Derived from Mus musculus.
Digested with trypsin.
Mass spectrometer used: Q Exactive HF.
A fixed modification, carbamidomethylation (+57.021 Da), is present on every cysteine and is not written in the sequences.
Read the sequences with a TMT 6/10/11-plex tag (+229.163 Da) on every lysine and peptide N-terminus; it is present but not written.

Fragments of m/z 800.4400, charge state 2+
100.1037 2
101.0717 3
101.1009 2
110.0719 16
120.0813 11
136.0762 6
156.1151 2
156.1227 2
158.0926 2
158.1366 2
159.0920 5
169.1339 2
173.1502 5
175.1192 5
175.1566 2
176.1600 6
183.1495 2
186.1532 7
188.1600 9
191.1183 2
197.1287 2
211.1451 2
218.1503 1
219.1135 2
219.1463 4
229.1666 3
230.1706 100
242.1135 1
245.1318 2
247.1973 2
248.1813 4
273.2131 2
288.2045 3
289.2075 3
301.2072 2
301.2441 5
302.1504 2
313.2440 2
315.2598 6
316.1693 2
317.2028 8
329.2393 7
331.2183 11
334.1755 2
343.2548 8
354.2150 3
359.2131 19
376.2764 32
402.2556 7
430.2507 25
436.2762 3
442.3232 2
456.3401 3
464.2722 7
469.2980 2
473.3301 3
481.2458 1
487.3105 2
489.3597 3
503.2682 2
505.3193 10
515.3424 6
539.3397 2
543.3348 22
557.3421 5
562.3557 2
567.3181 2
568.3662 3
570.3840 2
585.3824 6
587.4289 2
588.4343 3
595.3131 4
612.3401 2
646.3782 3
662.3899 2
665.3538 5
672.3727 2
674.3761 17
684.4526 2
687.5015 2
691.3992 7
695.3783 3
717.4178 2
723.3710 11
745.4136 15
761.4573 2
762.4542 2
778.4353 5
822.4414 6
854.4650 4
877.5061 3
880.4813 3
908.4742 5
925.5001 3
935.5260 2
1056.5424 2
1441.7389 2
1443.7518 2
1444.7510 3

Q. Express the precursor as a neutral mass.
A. The neutral mass is 1598.865 Da, from (m/z − 1.00728) × 2.

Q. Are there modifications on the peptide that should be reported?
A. None.

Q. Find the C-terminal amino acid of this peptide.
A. Lysine (K)

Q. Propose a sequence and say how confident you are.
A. SFMQVLCEK
Reliability: 99%

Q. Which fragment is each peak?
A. 376.2764 y1 | 505.3193 y2 | 665.3538 y3 | 778.4353 y4 | 877.5061 y5 | 317.2028 b1 | 464.2722 b2 | 595.3131 b3 | 723.3710 b4 | 822.4414 b5 | 935.5260 b6 | 487.3105 y2-H2O | 430.2507 y5-H2O++ | 289.2075 a1 | 436.2762 a2 | 567.3181 a3 | 695.3783 a4 | 101.0717 immonium Q | 120.0813 immonium F | 230.1706 whole tag
Likely also present: EALMAYWEK [z=2] - 543.3348 b3 | 674.3761 b4 | 691.3992 y3 | 745.4136 b5 | 854.4650 y4 | 908.4742 b6 | 925.5001 y5 | 1056.5424 y6